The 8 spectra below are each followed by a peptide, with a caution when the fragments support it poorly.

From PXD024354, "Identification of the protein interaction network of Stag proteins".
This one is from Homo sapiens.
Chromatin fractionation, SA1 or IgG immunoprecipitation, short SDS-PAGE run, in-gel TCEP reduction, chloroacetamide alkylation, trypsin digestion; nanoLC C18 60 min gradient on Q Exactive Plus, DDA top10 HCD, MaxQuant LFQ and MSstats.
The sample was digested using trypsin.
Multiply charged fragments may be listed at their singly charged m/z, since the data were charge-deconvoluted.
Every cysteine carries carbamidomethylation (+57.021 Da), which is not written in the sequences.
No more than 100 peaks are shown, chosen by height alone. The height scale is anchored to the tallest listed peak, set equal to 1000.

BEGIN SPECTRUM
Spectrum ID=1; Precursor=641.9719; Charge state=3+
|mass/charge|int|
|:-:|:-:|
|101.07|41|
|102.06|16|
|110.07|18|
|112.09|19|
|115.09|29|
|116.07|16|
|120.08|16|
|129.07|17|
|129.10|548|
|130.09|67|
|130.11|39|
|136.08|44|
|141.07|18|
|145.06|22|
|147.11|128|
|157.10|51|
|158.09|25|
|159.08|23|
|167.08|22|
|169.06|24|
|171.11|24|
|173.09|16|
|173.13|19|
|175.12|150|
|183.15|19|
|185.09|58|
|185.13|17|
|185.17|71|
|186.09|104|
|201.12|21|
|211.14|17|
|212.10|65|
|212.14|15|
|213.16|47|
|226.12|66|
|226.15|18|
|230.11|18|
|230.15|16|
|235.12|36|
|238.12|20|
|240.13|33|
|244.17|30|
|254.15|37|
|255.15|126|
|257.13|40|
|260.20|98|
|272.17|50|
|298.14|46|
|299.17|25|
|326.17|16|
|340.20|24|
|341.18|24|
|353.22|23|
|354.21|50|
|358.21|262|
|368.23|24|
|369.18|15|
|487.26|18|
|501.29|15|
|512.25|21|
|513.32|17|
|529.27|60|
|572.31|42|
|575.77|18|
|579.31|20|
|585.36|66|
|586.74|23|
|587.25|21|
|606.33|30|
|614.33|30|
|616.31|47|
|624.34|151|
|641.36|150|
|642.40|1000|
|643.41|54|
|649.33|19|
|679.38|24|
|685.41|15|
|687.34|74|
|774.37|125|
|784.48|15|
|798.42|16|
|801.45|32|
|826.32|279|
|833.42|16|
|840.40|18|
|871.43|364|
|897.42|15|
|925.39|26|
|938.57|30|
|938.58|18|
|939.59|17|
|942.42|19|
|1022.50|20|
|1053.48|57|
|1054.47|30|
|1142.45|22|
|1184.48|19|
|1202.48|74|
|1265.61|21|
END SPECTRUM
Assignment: SGSSQELDVKPSASPQER + a sodium ion in place of a proton (+21.982 Da) (site open) (fairly high, 90%)
Annotation: 101.07 = Imm-Q, 102.06 = Imm-E, 112.09 = Imm-R-NH3, 145.06 = b(2), 158.09 = y(1)-NH3, 175.12 = y(1), 512.25 = y(4)-NH3, 529.27 = y(4), 575.77 = b(11)²⁺, 616.31 = y(5), 687.34 = y(6), 774.37 = y(7), 826.32 = b(8), 871.43 = y(8), 925.39 = b(9), 1053.48 = b(10)

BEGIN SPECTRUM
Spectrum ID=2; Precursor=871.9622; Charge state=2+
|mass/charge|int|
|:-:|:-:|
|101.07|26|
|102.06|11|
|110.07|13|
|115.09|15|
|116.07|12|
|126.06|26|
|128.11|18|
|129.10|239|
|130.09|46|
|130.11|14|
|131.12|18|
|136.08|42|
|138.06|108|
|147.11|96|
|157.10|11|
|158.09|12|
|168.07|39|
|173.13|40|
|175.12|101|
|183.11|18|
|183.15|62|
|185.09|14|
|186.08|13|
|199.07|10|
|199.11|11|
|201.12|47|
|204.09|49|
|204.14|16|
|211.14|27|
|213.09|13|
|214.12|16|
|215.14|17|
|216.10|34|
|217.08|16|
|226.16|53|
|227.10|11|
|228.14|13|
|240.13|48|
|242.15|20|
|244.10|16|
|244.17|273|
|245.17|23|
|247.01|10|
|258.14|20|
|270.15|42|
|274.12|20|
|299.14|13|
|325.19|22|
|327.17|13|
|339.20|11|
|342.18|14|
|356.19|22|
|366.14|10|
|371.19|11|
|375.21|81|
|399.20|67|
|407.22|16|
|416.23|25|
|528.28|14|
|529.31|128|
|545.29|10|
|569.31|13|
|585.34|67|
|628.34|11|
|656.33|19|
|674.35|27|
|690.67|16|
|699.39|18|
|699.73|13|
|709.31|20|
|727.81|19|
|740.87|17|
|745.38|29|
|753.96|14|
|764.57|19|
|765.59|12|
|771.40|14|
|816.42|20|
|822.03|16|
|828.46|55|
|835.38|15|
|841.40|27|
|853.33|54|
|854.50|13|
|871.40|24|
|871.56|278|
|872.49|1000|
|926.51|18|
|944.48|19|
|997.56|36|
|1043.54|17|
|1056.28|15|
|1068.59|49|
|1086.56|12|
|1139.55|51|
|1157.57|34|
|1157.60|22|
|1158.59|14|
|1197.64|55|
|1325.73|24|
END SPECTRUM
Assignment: VTSEKEAAQVNPIMPK via the M+1 peak (high, 99%)
Annotation: 101.07 = Imm-Q, 102.06 = Imm-E, 129.10 = y(1)-H2O, 130.09 = y(1)-NH3, 130.11 = y(1)-H2O iso1, 147.11 = y(1), 173.13 = a(2), 183.11 = b(2)-H2O, 201.12 = b(2), 226.16 = y(2)-H2O, 244.17 = y(2), 245.17 = y(2) iso1, 270.15 = b(3)-H2O, 325.19 = int NPI, 342.18 = int PIM, 375.21 = y(3), 545.29 = b(5), 585.34 = y(5), 656.33 = b(6)-H2O, 674.35 = b(6), 699.39 = y(6), 740.87 = b(14)-H2O²⁺, 745.38 = b(7), 771.40 = y(14)²⁺, 816.42 = b(8), 926.51 = y(8), 944.48 = b(9), 997.56 = y(9), 1043.54 = b(10), 1068.59 = y(10), 1157.57 = b(11), 1197.64 = y(11), 1325.73 = y(12)

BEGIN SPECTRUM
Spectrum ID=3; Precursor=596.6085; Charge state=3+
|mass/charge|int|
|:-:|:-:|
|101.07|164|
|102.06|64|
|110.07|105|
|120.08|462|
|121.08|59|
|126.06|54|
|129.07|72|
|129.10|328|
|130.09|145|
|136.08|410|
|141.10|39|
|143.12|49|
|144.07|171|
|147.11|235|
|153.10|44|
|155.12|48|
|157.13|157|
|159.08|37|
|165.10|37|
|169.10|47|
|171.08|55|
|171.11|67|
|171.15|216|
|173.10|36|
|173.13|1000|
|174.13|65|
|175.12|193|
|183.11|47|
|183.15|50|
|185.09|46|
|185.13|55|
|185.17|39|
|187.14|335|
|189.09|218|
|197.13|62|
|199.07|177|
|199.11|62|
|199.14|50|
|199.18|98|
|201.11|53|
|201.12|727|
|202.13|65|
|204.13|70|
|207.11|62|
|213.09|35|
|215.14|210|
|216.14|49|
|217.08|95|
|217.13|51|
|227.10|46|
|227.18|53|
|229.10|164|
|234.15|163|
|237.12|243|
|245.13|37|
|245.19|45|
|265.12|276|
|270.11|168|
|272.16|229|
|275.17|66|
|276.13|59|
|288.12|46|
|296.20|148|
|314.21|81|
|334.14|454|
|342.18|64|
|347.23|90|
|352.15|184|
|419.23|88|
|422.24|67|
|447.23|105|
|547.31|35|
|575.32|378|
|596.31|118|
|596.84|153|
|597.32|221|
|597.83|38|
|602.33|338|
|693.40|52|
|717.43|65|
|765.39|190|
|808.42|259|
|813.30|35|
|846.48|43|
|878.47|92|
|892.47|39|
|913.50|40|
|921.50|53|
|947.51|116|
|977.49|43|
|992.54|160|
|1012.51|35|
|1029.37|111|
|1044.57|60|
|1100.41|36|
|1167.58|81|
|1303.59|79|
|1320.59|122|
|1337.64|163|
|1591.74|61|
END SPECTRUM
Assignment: DTAYPETNDAIPMISK plus a sodium ion in place of a proton (+21.982 Da), site not determined (fairly high, 90%)
Annotation: 129.10 = y(1)-H2O, 130.09 = y(1)-NH3, 136.08 = Imm-Y, 147.11 = y(1), 189.09 = a(2), 199.07 = b(2)-H2O, 217.08 = b(2), 234.15 = y(2), 270.11 = b(3)-H2O, 288.12 = b(3), 342.18 = int IPM, 347.23 = y(3), 575.32 = y(5), 1029.37 = b(9), 1100.41 = b(10), 1337.64 = y(12)

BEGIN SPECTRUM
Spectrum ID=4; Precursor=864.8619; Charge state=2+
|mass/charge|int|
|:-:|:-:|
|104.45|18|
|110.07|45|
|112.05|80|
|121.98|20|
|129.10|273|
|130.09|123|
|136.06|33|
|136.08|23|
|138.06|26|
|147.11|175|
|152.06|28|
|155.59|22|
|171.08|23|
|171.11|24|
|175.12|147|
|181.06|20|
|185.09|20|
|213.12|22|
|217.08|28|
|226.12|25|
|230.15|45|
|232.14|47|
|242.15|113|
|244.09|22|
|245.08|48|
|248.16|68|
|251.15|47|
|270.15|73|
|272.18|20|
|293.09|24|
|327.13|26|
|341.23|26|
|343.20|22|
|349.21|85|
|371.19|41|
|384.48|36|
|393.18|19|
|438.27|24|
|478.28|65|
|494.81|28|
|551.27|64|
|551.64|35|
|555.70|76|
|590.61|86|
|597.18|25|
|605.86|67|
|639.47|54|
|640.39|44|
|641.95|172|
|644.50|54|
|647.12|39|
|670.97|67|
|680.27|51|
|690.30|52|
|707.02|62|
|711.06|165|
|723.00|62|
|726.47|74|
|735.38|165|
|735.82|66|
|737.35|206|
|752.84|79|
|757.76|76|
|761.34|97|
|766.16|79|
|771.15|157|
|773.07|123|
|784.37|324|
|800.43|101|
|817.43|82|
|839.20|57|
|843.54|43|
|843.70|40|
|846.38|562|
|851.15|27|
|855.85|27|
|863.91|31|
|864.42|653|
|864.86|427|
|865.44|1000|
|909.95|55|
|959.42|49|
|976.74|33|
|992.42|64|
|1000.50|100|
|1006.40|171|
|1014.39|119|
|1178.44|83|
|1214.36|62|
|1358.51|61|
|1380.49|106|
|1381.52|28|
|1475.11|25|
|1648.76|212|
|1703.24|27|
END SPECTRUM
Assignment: AGLESGAEPGDGDSDTTK, carrying a sodium ion in place of a proton (+21.982 Da) at an undetermined site (low, 40%)
Annotation: 129.10 = y(1)-H2O, 130.09 = y(1)-NH3, 147.11 = y(1), 230.15 = y(2)-H2O, 242.15 = b(3), 248.16 = y(2), 349.21 = y(3), 371.19 = b(4), 551.27 = y(5), 855.85 = parent-H2O²⁺, 864.86 = parent²⁺, 1006.40 = b(11), 1014.39 = y(10), 1178.44 = b(13), 1358.51 = y(14), 1380.49 = b(15)

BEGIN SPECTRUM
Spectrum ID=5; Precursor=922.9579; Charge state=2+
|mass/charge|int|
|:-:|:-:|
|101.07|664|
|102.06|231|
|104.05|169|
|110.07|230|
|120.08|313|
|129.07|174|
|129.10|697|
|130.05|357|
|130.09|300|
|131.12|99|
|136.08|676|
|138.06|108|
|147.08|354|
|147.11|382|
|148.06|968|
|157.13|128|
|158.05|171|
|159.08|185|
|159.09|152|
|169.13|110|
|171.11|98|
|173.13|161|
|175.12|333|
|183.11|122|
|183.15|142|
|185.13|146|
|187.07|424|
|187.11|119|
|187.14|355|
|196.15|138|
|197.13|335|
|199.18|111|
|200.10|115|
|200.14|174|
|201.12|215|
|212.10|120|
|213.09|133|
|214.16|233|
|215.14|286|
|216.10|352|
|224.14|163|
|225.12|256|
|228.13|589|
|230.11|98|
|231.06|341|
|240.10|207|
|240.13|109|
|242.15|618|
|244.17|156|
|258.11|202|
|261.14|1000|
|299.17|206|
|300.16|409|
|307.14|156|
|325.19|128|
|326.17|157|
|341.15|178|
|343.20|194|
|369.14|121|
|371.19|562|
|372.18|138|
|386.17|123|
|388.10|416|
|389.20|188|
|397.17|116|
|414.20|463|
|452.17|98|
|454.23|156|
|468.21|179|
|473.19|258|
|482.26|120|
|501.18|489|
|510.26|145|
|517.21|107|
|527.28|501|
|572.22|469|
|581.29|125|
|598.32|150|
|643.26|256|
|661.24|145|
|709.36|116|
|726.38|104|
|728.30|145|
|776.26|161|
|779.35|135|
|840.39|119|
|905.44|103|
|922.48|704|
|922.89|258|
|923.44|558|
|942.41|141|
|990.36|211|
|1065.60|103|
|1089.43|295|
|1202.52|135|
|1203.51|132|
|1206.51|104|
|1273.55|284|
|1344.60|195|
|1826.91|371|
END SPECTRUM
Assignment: DALNLAQMQEQTLQLE (high, 99%)
Annotation: 101.07 = Imm-Q, 102.06 = Imm-E, 104.05 = Imm-M, 130.05 = y(1)-H2O, 148.06 = y(1), 159.08 = a(2), 187.07 = b(2), 261.14 = y(2), 299.17 = int ALN, 300.16 = b(3), 325.19 = int QTL-H2O, 343.20 = int QTL, 371.19 = y(3)-H2O, 386.17 = int QEQ, 389.20 = y(3), 397.17 = b(4)-NH3, 414.20 = b(4), 510.26 = b(5)-NH3, 517.21 = int QMQE, 527.28 = b(5), 581.29 = b(6)-NH3, 598.32 = b(6), 709.36 = b(7)-NH3, 726.38 = b(7), 840.39 = b(8)-NH3

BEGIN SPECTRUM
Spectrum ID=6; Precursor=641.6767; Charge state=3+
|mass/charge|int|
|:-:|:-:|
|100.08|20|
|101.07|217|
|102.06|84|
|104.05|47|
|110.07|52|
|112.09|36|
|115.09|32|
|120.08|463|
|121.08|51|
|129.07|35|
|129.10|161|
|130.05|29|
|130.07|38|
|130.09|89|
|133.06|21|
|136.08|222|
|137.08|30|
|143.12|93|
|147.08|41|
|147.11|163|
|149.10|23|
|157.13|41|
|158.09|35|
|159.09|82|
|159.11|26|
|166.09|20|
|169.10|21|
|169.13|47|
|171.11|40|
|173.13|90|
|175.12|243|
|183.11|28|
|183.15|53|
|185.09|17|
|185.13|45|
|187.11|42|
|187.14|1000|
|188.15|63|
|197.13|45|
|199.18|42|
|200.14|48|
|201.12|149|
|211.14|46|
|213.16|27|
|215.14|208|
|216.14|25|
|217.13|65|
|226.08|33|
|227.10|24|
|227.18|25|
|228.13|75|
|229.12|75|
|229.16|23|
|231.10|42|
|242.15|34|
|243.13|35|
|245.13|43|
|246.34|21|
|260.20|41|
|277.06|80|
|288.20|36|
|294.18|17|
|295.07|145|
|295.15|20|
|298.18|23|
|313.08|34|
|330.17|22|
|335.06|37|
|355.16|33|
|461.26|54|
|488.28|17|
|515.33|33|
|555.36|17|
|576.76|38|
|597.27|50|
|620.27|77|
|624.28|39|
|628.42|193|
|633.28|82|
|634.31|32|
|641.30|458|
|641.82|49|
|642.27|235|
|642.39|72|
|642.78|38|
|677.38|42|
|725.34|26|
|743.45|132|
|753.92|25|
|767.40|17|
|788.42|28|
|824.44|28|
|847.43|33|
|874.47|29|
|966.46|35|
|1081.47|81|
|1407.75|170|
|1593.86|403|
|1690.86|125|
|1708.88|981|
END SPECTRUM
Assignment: TLDSVSQISNIDLLNLR, carrying a sodium ion in place of a proton (+21.982 Da) at an undetermined site (fairly high, 90%)
Annotation: 101.07 = Imm-Q, 112.09 = Imm-R-NH3, 158.09 = y(1)-NH3, 159.11 = int SV-CO, 169.10 = int SV-H2O, 173.13 = int IS-CO, 175.12 = y(1), 183.11 = int IS-H2O, 187.11 = int SV, 187.14 = a(2), 188.15 = a(2) iso1, 197.13 = b(2)-H2O, 199.18 = int LL-CO, 200.14 = int NI-CO, 201.12 = int IS, 215.14 = b(2), 216.14 = b(2) iso1, 227.18 = int LL, 228.13 = int NI, 229.12 = int LD, 242.15 = int QI, 288.20 = y(2), 330.17 = b(3), 515.33 = y(4), 628.42 = y(5), 753.92 = y(13)²⁺, 788.42 = y(14)-H2O²⁺, 1407.75 = y(12), 1593.86 = y(14), 1708.88 = y(15)

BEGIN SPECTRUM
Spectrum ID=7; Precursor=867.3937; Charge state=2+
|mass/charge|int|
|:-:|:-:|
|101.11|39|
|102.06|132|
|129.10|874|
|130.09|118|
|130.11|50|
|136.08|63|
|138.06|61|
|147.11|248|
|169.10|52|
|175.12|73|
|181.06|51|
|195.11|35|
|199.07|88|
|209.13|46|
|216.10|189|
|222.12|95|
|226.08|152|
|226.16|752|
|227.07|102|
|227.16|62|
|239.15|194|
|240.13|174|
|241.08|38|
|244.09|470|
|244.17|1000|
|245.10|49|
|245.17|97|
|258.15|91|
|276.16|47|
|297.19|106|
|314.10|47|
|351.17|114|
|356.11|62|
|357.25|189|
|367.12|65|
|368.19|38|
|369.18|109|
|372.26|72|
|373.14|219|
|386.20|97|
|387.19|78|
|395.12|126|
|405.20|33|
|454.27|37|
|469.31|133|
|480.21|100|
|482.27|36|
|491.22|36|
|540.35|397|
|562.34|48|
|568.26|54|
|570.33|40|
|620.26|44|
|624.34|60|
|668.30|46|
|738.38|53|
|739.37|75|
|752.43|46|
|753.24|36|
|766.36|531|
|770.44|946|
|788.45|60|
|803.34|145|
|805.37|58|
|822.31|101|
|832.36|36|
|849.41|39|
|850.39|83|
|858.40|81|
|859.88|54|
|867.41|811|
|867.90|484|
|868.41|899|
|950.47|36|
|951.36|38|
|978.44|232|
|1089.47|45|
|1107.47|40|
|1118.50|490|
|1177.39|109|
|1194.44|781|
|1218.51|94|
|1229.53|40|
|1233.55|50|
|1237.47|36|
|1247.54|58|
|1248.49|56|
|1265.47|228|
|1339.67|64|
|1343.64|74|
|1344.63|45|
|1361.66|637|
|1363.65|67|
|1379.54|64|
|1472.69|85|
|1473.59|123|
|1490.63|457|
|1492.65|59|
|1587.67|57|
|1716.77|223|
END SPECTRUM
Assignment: NEEPSEEEIDAPKPK with a sodium ion in place of a proton (+21.982 Da); the site is not settled (fairly high, 90%)
Annotation: 101.11 = Imm-K, 102.06 = Imm-E, 129.10 = y(1)-H2O, 130.09 = y(1)-NH3, 130.11 = y(1)-H2O iso1, 147.11 = y(1), 169.10 = int AP, 216.10 = a(2), 226.08 = b(2)-H2O, 226.16 = y(2)-H2O, 227.07 = b(2)-NH3, 227.16 = y(2)-H2O iso1, 244.09 = b(2), 244.17 = y(2), 245.10 = b(2) iso1, 245.17 = y(2) iso1, 297.19 = int APK, 356.11 = b(3)-NH3, 372.26 = y(3), 373.14 = b(3), 469.31 = y(4), 540.35 = y(5), 1194.44 = b(10), 1265.47 = b(11), 1343.64 = y(12)-H2O, 1344.63 = y(12)-NH3, 1361.66 = y(12), 1472.69 = y(13)-H2O, 1473.59 = b(13)-NH3, 1490.63 = b(13), 1587.67 = b(14)

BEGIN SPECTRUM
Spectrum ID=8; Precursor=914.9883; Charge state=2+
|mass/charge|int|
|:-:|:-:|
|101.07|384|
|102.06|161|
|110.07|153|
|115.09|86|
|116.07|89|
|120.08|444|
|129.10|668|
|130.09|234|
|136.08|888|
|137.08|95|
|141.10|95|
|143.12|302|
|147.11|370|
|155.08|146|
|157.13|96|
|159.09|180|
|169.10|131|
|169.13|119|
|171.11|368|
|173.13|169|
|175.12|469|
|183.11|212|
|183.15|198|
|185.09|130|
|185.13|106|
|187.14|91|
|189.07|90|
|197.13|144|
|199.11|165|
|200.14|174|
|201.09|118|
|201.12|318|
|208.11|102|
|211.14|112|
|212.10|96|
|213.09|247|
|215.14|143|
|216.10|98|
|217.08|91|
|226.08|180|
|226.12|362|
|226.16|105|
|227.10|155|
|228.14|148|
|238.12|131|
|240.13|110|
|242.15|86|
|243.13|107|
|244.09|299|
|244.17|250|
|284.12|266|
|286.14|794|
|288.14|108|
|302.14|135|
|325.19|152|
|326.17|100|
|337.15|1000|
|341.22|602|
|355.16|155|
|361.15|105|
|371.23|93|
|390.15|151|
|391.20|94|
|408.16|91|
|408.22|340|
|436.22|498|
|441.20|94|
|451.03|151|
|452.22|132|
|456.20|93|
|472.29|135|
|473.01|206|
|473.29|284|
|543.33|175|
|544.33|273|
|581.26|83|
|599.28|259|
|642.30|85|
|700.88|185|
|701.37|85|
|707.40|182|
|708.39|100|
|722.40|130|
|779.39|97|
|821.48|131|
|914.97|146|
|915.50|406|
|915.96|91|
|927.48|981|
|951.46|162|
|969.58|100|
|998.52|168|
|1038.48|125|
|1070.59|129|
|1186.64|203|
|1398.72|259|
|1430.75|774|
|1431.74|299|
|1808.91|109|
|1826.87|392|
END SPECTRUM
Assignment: GLDIPEVDLVIQSSPPK, carrying a sodium ion in place of a proton (+21.982 Da) at an undetermined site (low, 40%)
Annotation: 101.07 = Imm-Q, 102.06 = Imm-E, 129.10 = y(1)-H2O, 130.09 = y(1)-NH3, 143.12 = a(2), 147.11 = y(1), 171.11 = b(2), 226.16 = y(2)-H2O, 244.17 = y(2), 286.14 = b(3), 341.22 = y(3), 1186.64 = b(11), 1430.75 = y(13), 1431.74 = y(13) iso1